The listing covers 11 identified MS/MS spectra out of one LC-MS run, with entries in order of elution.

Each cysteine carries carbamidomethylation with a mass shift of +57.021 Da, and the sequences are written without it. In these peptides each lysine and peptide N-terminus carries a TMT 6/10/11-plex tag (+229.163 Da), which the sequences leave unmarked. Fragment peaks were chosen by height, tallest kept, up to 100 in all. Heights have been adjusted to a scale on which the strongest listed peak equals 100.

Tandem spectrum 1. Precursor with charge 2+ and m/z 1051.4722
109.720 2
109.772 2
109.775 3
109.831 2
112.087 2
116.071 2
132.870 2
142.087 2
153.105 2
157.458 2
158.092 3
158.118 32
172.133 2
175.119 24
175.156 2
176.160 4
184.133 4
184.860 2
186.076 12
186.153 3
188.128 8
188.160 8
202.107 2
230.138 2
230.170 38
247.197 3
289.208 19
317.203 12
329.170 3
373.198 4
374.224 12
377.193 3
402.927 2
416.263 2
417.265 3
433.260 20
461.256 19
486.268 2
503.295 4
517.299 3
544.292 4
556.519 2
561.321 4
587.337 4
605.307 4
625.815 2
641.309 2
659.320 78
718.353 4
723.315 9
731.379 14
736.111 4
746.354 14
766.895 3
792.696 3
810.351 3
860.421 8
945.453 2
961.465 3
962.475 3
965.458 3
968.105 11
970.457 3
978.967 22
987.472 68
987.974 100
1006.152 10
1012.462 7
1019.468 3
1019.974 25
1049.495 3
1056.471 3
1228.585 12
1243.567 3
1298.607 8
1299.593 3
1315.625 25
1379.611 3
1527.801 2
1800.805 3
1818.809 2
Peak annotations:
112.087  immonium R-NH3
158.092  y_1-NH3
175.119  y_1
230.170  cleaved tag
289.208  a_1
317.203  b_1
374.224  b_2
416.263  y_3
433.260  a_3
461.256  b_3
486.268  y_4-NH3
503.295  y_4
544.292  b_4-CH4SO
659.320  b_5-CH4SO
723.315  b_5
731.379  y_6
746.354  b_6-CH4SO
810.351  b_6
860.421  y_7
961.465  y_8
962.475  y_8 iso1
1019.468  prec-CH4SO++
1228.585  y_11-CH4SO
1315.625  y_12-CH4SO
1379.611  y_12
Proposed sequence: SGSM[Oxidation]DSPM[Oxidation]STENNSQLR
ID confidence: 0.99
Explained intensity: 44%
Order not fixed by the main ion series: M4-D5, P7-S9, Q15-L16

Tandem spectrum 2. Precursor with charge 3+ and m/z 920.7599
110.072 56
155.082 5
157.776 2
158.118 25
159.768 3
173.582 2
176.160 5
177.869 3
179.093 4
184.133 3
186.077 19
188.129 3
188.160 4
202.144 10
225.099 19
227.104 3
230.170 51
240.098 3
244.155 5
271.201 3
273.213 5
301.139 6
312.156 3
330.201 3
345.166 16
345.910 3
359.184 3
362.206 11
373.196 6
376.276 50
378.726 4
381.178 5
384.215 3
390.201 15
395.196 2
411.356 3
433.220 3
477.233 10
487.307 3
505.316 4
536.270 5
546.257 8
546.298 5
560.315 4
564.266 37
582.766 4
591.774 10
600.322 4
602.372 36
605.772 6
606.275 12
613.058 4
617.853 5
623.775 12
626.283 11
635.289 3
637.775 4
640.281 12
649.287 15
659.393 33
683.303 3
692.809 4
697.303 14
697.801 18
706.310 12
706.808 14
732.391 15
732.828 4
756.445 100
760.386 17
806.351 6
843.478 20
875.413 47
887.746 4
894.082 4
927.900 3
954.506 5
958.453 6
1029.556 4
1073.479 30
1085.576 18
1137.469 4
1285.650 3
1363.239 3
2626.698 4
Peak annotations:
110.072  immonium H
155.082  internal-PG
225.099  internal-HS
227.104  internal-PE
230.170  cleaved tag
244.155  y_2-H2O++
312.156  internal-PVD
330.201  y_4++
362.206  a_1
376.276  y_1
378.726  y_5++
381.178  internal-PGPE
390.201  b_1
477.233  b_2
487.307  y_2-H2O
505.316  y_2
536.270  a_3
546.257  b_3-H2O
564.266  b_3
602.372  y_3
637.775  b_9++
659.393  y_4
732.391  a_5
756.445  y_5
760.386  b_5
843.478  y_6
875.413  b_6
954.506  y_7-NH3
958.453  b_7-CH4SO
1073.479  b_8-CH4SO
1085.576  y_9
1137.469  b_8
1285.650  y_11
Proposed sequence: CSSPVDM[Oxidation]DHSNAEGGQSPGPEK
ID confidence: 0.99
Explained intensity: 65%
Order not fixed by the main ion series: P4-V5, M7-D8, S10-N11, A12-E13, G14-Q16

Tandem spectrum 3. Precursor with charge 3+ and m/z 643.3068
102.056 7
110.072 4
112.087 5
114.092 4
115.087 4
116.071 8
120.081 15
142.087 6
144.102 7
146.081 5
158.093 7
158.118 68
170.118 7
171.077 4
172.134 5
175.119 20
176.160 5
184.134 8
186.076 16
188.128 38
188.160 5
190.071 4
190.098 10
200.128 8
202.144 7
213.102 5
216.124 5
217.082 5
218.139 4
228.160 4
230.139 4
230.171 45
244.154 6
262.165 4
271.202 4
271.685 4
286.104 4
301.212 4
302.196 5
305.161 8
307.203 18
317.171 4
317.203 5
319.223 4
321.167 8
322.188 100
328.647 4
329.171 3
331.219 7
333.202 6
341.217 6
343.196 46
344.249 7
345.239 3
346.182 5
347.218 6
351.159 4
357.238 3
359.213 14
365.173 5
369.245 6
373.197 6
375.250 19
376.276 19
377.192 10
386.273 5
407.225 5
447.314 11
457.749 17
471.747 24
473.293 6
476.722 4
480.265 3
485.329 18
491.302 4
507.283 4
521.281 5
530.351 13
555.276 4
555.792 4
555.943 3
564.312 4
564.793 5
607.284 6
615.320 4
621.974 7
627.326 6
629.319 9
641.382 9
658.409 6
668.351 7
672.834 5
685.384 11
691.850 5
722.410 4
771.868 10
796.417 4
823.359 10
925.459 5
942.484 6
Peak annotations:
102.056  immonium E
112.087  immonium R-NH3
120.081  immonium F
158.093  y_1-NH3
175.119  y_1
230.171  cleaved tag
305.161  y_2-NH3
322.188  y_2
343.196  b_4++
386.273  b_1
407.225  b_5++
471.747  b_6++
521.281  b_7++
555.792  b_8-H2O++
564.793  b_8++
607.284  y_5-CH4SO
621.974  prec-CH4SO+++
629.319  b_9++
668.351  b_4-NH3
672.834  b_10++
685.384  b_4
796.417  b_5-NH3
823.359  y_7-CH4SO
925.459  b_6-NH3
942.484  b_6
Proposed sequence: RPSDQEVSESM[Oxidation]DFR
ID confidence: 0.99
Explained intensity: 39%
Order not fixed by the main ion series: P2-D4, M11-D12

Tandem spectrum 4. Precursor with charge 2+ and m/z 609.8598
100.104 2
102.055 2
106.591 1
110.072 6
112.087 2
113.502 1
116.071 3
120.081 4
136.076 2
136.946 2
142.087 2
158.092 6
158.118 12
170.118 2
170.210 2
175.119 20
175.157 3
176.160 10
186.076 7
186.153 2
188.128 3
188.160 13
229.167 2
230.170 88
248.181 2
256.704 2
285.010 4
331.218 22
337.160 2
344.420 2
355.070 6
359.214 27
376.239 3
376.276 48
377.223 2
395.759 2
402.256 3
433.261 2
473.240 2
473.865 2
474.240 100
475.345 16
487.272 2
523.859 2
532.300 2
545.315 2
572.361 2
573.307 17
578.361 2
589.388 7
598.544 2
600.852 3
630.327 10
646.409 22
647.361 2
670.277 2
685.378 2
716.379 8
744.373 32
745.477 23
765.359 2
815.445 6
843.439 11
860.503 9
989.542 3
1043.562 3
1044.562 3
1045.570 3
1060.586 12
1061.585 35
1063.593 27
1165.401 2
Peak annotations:
102.055  immonium E
230.170  cleaved tag
331.218  a_1
359.214  b_1
376.276  y_1
474.240  b_2
475.345  y_2
545.315  a_3
572.361  y_3-NH3
573.307  b_3
589.388  y_3
600.852  prec-H2O++
630.327  b_4
646.409  y_4
716.379  a_5
744.373  b_5
745.477  y_5
815.445  a_6
843.439  b_6
860.503  y_6
Proposed sequence: EDVGNVK
ID confidence: 0.99
Explained intensity: 65%
Order not fixed by the main ion series: none

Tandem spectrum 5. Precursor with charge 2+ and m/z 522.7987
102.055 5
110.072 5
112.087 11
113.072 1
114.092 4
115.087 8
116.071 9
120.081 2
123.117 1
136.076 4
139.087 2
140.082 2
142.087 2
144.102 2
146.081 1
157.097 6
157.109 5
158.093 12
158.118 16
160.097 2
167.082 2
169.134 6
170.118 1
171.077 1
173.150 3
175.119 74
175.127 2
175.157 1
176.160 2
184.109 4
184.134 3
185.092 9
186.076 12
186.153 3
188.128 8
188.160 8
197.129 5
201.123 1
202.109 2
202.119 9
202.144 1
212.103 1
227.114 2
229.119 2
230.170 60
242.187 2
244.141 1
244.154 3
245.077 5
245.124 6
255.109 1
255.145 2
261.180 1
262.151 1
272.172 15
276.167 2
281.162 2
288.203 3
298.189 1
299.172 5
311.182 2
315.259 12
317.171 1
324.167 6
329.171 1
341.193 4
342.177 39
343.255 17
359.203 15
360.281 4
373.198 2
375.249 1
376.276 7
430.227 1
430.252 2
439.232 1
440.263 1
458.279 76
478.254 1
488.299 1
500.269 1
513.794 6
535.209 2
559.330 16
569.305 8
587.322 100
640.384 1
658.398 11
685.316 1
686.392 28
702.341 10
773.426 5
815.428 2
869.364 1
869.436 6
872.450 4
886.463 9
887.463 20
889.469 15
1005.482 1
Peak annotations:
102.055  immonium E
112.087  immonium R-NH3
157.097  internal-PS-CO
157.109  y_1-H2O
158.093  y_1-NH3
167.082  internal-PS-H2O
169.134  internal-VP-CO
175.119  y_1
185.092  internal-PS
197.129  internal-VP
201.123  internal-EV-CO
229.119  internal-EV
230.170  cleaved tag
244.141  y_2-H2O
245.077  internal-DE
245.124  y_2-NH3
262.151  y_2
315.259  a_1
341.193  y_3-H2O
342.177  y_3-NH3
343.255  b_1
359.203  y_3
440.263  y_4-H2O
458.279  b_2
513.794  prec-H2O++
559.330  a_3
569.305  b_3-H2O
587.322  b_3
658.398  a_4
685.316  y_6-NH3
686.392  b_4
702.341  y_6
Proposed sequence: IDEVPSR
ID confidence: 0.98
Explained intensity: 68%
Order not fixed by the main ion series: none

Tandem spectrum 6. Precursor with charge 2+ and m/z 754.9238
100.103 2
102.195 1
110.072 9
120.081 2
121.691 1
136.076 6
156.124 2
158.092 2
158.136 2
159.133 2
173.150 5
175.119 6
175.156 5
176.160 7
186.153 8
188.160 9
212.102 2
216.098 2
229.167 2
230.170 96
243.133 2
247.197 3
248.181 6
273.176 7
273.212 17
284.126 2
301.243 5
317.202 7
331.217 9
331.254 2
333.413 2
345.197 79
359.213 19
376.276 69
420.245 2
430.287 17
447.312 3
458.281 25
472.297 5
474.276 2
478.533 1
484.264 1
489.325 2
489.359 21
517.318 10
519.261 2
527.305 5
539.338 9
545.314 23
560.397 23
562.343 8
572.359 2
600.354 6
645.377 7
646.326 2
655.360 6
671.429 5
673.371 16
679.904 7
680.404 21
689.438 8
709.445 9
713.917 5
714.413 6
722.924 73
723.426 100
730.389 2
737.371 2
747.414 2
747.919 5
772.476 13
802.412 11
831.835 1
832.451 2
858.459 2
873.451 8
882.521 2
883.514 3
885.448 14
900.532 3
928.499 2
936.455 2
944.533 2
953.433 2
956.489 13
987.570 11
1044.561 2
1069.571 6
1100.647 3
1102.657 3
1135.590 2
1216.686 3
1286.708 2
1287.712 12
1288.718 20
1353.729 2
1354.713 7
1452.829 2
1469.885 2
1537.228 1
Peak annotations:
230.170  cleaved tag
317.202  a_1
345.197  b_1
376.276  y_1
430.287  a_2
458.281  b_2
489.359  y_2
517.318  a_3
527.305  b_3-H2O
545.314  b_3
560.397  y_3
645.377  a_4
655.360  b_4-H2O
671.429  y_4-H2O
673.371  b_4
689.438  y_4
722.924  prec-CH4SO++
723.426  prec-CH4SO++ iso1
772.476  y_5-CH4SO
885.448  b_6-CH4SO
900.532  y_6-CH4SO
956.489  b_7-CH4SO
987.570  y_7-CH4SO
1069.571  b_8-CH4SO
1100.647  y_8-CH4SO
Proposed sequence: DLSQM[Oxidation]EALK
ID confidence: 0.99
Explained intensity: 66%
Order not fixed by the main ion series: none

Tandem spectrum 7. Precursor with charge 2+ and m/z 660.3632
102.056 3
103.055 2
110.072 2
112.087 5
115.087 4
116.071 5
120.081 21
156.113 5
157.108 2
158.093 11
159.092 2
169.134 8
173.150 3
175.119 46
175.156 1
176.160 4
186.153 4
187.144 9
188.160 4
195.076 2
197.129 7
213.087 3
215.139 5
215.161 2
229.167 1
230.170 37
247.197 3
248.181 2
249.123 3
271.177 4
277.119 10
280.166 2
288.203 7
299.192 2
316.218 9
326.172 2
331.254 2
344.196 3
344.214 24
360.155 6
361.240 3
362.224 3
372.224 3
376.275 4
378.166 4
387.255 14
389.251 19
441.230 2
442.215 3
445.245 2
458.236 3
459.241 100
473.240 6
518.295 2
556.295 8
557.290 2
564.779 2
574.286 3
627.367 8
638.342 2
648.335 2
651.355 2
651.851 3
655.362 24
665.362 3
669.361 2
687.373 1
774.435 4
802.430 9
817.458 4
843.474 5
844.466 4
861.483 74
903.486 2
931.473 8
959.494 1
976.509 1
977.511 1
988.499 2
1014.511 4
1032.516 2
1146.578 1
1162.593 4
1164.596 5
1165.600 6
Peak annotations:
102.056  immonium E
112.087  immonium R-NH3
120.081  immonium F
157.108  y_1-H2O
158.093  y_1-NH3
169.134  internal-PV-CO
175.119  y_1
187.144  internal-TL-CO
197.129  internal-PV
213.087  internal-DP
215.139  internal-TL
230.170  cleaved tag
249.123  internal-FE-CO
271.177  y_2-NH3
277.119  internal-FE
288.203  y_2
316.218  a_1
344.196  internal-PVF
344.214  b_1
360.155  internal-FET-H2O
372.224  y_3-NH3
378.166  internal-FET
389.251  y_3
441.230  b_2-H2O
442.215  b_2-NH3
459.241  b_2
473.240  internal-PVFE
518.295  y_4
556.295  b_3
574.286  internal-PVFET
627.367  a_4
648.335  y_5-NH3
651.355  prec-H2O++
651.851  prec-NH3++
655.362  b_4
665.362  y_5
687.373  internal-PVFETL
774.435  a_5
802.430  b_5
843.474  y_7-H2O
861.483  y_7
931.473  b_6
976.509  y_8
977.511  y_8 iso1
1014.511  b_7-H2O
1032.516  b_7
Proposed sequence: NDPVFETLR
ID confidence: 0.99
Explained intensity: 81%
Order not fixed by the main ion series: none

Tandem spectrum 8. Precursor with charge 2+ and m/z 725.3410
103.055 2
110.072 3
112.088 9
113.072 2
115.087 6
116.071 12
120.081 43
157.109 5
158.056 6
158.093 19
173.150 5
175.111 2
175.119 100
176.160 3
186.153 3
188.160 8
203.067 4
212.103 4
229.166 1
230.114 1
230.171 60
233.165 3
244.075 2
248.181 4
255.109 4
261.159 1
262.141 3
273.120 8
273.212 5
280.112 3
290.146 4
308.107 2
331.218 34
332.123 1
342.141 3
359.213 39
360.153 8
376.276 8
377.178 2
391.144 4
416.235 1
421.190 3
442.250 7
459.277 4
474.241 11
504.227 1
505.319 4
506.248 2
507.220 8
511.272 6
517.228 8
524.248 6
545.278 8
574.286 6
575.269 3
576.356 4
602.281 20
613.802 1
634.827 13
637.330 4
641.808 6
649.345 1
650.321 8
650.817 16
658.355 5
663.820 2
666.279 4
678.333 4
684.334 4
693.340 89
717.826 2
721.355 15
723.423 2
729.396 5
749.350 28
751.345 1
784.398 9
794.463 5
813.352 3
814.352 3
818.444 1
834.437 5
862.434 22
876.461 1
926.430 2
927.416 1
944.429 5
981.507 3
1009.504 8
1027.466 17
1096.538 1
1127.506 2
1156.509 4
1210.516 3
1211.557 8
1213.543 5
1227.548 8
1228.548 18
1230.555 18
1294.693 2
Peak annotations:
112.088  immonium R-NH3
120.081  immonium F
157.109  y_1-H2O
158.093  y_1-NH3
175.119  y_1
230.171  cleaved tag
273.120  y_2-NH3
290.146  y_2
331.218  a_1
359.213  b_1
360.153  y_3-NH3
377.178  y_3
421.190  internal-CFL
442.250  b_2-CH4SO
506.248  b_2
507.220  y_4-NH3
524.248  y_4
602.281  b_3-CH4SO
637.330  y_5
666.279  b_3
693.340  prec-CH4SO++
749.350  b_4-CH4SO
784.398  y_6
813.352  b_4
814.352  b_4 iso1
862.434  b_5-CH4SO
926.430  b_5
944.429  y_7
1009.504  b_6-CH4SO
1027.466  y_8-CH4SO
1096.538  b_7-CH4SO
1211.557  b_8-CH4SO
Proposed sequence: EM[Oxidation]CFLFSDR
ID confidence: 0.99
Explained intensity: 64%
Order not fixed by the main ion series: none

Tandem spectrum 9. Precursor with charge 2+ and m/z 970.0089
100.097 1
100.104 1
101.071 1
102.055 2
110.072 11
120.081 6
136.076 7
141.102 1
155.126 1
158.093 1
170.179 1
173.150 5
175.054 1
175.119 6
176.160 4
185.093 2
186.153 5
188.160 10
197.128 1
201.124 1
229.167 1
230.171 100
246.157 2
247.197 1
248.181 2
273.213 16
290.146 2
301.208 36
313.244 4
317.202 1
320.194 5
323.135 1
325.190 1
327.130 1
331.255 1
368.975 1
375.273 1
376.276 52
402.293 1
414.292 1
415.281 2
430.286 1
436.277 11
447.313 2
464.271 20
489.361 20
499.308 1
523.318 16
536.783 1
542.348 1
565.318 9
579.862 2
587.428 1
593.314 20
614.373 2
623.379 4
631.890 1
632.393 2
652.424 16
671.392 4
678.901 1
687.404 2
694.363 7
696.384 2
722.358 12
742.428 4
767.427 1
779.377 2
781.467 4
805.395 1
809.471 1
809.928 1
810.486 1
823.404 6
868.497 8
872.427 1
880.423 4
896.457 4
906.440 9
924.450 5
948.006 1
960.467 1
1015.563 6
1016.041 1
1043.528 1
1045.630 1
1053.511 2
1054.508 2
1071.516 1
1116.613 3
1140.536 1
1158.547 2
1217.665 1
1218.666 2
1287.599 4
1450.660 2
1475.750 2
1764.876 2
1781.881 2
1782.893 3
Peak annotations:
102.055  immonium E
120.081  immonium F
136.076  immonium Y
230.171  cleaved tag
273.213  a_1
301.208  b_1
376.276  y_1
436.277  a_2
464.271  b_2
489.361  y_2
565.318  a_3
593.314  b_3
652.424  y_3
694.363  a_4
722.358  b_4
781.467  y_4
805.395  b_5-H2O
823.404  b_5
868.497  y_5
896.457  a_6
906.440  b_6-H2O
924.450  b_6
1015.563  y_6
1043.528  a_7
1053.511  b_7-H2O
1054.508  b_7-H2O iso1
1071.516  b_7
1116.613  y_7
1140.536  b_8-H2O
1158.547  b_8
1217.665  y_8
1218.666  y_8 iso1
1287.599  b_9
1450.660  b_10
1475.750  y_10
Proposed sequence: AYEETTFSEYLK
ID confidence: 0.99
Explained intensity: 72%
Order not fixed by the main ion series: none

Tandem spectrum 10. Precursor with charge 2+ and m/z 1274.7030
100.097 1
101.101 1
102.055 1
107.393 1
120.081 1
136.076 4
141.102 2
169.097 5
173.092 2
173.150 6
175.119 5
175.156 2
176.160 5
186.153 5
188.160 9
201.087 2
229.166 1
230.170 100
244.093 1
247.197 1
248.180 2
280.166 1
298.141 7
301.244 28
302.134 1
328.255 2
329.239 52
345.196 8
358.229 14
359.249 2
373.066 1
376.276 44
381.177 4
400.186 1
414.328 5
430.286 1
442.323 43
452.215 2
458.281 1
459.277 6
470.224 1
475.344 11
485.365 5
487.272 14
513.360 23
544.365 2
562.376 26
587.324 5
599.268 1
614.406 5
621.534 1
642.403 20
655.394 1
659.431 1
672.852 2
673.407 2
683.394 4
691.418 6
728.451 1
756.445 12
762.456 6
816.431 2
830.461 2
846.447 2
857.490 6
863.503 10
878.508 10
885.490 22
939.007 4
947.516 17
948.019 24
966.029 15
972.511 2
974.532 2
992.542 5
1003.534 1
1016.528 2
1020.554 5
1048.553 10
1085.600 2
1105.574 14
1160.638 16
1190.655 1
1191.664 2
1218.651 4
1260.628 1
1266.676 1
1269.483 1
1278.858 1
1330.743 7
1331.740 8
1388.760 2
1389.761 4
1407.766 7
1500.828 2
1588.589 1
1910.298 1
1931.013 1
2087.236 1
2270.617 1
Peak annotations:
102.055  immonium E
136.076  immonium Y
141.102  internal-PA-CO
169.097  internal-PA
173.092  internal-TA
201.087  internal-AE
230.170  cleaved tag
244.093  internal-EN
298.141  internal-PAE
301.244  a_1
302.134  internal-AET
329.239  b_1
359.249  y_1-NH3
376.276  y_1
414.328  a_2
442.323  b_2
470.224  internal-PAETA
475.344  y_2
485.365  a_3
513.360  b_3
544.365  y_3-H2O
562.376  y_3
599.268  internal-PAETAE
614.406  a_4
642.403  b_4
673.407  y_4-H2O
691.418  y_4
728.451  a_5
756.445  b_5
762.456  y_5
857.490  a_6
863.503  y_6
885.490  b_6
974.532  y_7-H2O
992.542  y_7
1020.554  a_7
1048.553  b_7
1105.574  b_8
1160.638  y_9
1190.655  a_9
1191.664  a_9 iso1
1218.651  b_9
1330.743  y_11
1331.740  y_11 iso1
1388.760  b_11
Proposed sequence: VLAENEYGIGLPAETAESVK
ID confidence: 0.98
Explained intensity: 71%
Order not fixed by the main ion series: G10-L11, P12-A13

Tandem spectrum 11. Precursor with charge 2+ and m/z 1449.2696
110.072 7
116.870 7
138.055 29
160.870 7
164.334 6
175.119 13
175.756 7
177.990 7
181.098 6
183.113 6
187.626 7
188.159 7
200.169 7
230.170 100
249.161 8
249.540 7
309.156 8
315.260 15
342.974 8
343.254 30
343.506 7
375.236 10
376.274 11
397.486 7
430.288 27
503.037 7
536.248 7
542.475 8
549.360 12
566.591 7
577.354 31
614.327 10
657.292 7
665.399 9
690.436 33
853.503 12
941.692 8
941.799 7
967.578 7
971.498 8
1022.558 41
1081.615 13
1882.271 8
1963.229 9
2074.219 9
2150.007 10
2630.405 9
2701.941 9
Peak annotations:
110.072  immonium H
175.119  y_1
230.170  cleaved tag
309.156  internal-PPN
315.260  a_1
343.254  b_1
375.236  y_3
430.288  b_2
549.360  a_3
577.354  b_3
690.436  b_4
853.503  b_5
1022.558  y_9
1081.615  b_7
Proposed sequence: LSFLYLDHNDLESVPPNLPESLR
ID confidence: 0.90
Explained intensity: 56%
Order not fixed by the main ion series: L6-D7, H8-V14, P15-E20, S21-L22

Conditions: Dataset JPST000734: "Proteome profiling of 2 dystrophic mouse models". Sample organism: Mus musculus. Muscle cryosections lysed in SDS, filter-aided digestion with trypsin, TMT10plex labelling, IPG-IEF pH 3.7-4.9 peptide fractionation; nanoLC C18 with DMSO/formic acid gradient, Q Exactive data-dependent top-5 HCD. Recorded for this sample: strain: C57BL/6 background; material: tibialis anterior muscle; health: mixed: healthy and Duchenne muscular dystrophy models; time: 80 weeks of age; multiplexed genotypes: wild type, mdx, mdx52 (3 mice each); fraction: IEF fraction 34. Peptides were produced with trypsin as the protease. The instrument in this experiment was Q Exactive; ions were fragmented by HCD.